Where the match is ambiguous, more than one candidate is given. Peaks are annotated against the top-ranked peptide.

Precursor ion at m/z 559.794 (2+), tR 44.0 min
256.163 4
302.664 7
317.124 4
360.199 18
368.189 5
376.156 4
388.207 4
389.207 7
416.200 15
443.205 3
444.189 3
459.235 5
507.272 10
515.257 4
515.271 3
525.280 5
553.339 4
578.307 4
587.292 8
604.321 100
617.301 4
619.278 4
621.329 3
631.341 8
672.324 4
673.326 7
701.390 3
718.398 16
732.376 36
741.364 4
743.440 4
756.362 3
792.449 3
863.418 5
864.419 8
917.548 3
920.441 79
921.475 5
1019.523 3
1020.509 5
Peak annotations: 360.199 is y4 | 507.272 is y5 +F | 604.321 is y6 +P | 302.664 is y6++ | 732.376 is y7 +Q | 863.418 is y8 +M | 920.441 is y9 +G | 1019.523 is y10 +V | 256.163 is b3 +VVG | 515.271 is b5 +MQ | 587.292 is y6-NH3 | 741.364 is b7-H2O
Interpretation: VVGMQPFGGAR (prob. 0.99)
Modified residues: none | Monoisotopic mass: 1117.5702 Da | Intensity explained: 65% | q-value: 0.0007 | Observed mass: 1117.573 Da | Termini: one end was not made by the enzyme

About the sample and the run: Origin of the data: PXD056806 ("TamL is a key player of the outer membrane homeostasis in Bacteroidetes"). Sample from Flavobacterium johnsoniae. Sample conditions: medium: CYE medium. Proteolysis: trypsin. MS used: timsTOF Pro.